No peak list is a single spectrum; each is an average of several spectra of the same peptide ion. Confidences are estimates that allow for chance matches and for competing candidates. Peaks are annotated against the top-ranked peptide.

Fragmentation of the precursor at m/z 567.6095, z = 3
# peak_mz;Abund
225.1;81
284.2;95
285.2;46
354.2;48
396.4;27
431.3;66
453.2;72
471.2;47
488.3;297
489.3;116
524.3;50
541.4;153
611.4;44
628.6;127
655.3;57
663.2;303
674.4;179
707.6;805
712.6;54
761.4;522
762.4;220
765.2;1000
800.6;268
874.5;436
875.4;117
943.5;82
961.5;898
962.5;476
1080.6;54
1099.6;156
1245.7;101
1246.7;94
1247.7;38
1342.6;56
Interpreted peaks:
431.3	y3
488.3	y4
489.3	y4 isotope
674.4	y5
707.6	y12++
761.4	y6
762.4	y6 isotope
765.2	y13++
800.6	y14++
874.5	y7
875.4	y7 isotope
943.5	y8-H2O
961.5	y8
962.5	y8 isotope
1080.6	y9-H2O
1245.7	y10
1246.7	y10 isotope
1342.6	y11
Peptide call: TADAPFHSLSWGQQR
Chance of being right: 99%
Could also be: nothing close
Chemical formula: C75H109N23O23
Theoretical neutral mass: 1699.8067 Da
From protein: ABC transporter ATP-binding protein ModF (modF, P31060)
Residues: 394-408

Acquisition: Material from Escherichia coli was analysed. For these spectra the fragmentation method was HCD. Fragments were measured at unit resolution, so match them within 0.5 m/z.